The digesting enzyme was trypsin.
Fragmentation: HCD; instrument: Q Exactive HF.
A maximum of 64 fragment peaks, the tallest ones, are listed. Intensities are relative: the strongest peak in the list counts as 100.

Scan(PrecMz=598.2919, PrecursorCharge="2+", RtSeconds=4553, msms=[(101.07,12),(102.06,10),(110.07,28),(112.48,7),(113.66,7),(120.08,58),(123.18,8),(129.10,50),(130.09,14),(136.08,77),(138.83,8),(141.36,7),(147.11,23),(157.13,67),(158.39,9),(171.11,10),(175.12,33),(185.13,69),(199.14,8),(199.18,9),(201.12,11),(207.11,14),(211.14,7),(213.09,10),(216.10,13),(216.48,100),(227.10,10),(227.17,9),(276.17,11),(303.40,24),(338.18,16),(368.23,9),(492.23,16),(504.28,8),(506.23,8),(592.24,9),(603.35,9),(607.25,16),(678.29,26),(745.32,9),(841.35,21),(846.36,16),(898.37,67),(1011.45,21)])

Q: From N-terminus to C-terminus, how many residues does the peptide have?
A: A total of 11 residues.

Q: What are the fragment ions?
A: 101.07 is Q immonium, 129.10 is y1-18, 130.09 is y1-17, 136.08 is Y immonium, 147.11 is y1, 157.13 is a2, 171.11 is internal LG, 185.13 is b2, 199.18 is internal LL-28, 227.17 is internal LL, 492.23 is y4, 506.23 is y9^2, 607.25 is y5, 678.29 is y6, 841.35 is y7, 898.37 is y8, 1011.45 is y9

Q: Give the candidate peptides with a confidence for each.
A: ALLGYADNQCK (prob. 99%)

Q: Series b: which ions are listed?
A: b2.

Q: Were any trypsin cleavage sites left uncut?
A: No site was missed.